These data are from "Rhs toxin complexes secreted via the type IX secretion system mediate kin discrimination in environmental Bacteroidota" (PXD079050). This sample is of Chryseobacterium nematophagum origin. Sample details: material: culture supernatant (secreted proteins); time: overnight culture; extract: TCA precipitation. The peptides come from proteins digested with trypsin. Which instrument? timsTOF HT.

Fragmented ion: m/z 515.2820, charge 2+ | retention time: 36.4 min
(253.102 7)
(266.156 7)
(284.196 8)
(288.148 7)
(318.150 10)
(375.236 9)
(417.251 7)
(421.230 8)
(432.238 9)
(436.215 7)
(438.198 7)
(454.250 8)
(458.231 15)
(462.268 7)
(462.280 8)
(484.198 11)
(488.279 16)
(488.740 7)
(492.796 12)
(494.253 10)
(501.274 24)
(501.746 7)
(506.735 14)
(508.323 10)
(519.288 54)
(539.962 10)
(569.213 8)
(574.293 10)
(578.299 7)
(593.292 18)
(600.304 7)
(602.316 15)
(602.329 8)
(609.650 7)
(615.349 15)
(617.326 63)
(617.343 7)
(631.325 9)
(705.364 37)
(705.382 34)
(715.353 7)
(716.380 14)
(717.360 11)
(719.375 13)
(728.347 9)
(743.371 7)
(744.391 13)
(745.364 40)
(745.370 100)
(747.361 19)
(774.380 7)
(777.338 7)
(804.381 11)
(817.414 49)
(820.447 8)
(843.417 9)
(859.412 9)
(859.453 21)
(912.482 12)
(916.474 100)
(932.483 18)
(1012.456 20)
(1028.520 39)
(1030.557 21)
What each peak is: y3+ +LER at 417.251, y4+ +A at 488.279, y5+ +E at 617.326, y7+ +IE at 859.453, y8+ +G at 916.474, b3+ +IGI at 284.196, y5-NH3+ at 600.304, y6-H2O+ at 728.347, y7-H2O++ at 421.230
Assignment: IGIEEALER
Probability: 99%
PTMs: none
Calculated monoisotopic mass: 1028.5502 Da
Mass error: -0.8 ppm
Matched intensity: 21%
Backbone bonds with an ion: 6 of 8